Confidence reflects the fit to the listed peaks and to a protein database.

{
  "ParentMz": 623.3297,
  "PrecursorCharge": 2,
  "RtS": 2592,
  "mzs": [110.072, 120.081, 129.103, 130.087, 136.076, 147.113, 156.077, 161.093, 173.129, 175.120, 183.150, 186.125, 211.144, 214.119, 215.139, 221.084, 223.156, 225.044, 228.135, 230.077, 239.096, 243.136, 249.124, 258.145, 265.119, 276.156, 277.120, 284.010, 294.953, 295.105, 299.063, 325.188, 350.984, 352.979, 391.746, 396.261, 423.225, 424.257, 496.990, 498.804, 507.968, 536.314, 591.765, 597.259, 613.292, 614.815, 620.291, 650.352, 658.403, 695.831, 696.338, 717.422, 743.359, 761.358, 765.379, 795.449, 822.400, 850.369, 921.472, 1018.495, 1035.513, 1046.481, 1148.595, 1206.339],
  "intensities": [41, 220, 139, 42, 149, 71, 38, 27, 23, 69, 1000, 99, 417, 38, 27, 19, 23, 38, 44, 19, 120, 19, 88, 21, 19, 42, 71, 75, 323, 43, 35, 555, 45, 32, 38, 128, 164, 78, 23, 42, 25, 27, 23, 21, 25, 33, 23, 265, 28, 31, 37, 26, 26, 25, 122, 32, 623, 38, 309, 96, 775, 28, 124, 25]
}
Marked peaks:
* 147.11 = y(1) +K
* 276.16 = y(2) +E
* 423.23 = y(3) +F
* 536.31 = y(4) +L
* 650.35 = y(6) +GG
* 765.38 = y(7) +D
* 822.40 = y(8) +G
* 921.47 = y(9) +V
* 1035.51 = y(10) +N
* 1148.60 = y(11) +I
* 211.14 = b(2) +PI
* 325.19 = b(3) +N
* 424.26 = b(4) +V
* 129.10 = y(1)-H2O
* 130.09 = y(1)-NH3
* 258.15 = y(2)-H2O
* 1018.50 = y(10)-NH3
* 183.15 = a(2)
* 396.26 = a(4)
* 614.82 = precursor-NH3²⁺
* 186.13 = NV-CO internal
* 214.12 = NV internal
* 228.14 = IN internal
* 230.08 = GDG internal
* 249.12 = FE-CO internal
* 277.12 = FE internal
* 120.08 = imm F
Rank 1: PINVGDGGLFEK (almost certain)
Formula: C56H88N14O18; Calculated monoisotopic mass: 1244.6401 Da; Mass error: +3.8 ppm; Cleavages seen: 10 of 11; Taxon: Homo sapiens; Measured neutral mass: 1244.645 Da

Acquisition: Sampled organism(s): Homo sapiens. Fragmented by HCD.